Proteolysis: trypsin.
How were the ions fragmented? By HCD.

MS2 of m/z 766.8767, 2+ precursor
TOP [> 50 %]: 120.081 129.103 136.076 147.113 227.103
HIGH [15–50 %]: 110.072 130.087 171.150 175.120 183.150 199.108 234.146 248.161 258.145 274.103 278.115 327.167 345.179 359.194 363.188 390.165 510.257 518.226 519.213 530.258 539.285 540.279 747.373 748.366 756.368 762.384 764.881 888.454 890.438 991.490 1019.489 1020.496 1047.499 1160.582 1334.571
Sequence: ESGVINEE(+14.02)NIAESK
Reliability: 0.20
Other contenders: ESGVINE(+14.02)ENIAESK (0.20)
The peaks do not settle the modification site.
Neutral mass: 1531.739 Da
Marked peaks, assuming the first: y1-H2O (129.103), y1-NH3 (130.087), y1 (147.113), y2 (234.146), b3 (274.103), y3-H2O (345.179), y3 (363.188), y9 (1047.499), y10 (1160.582)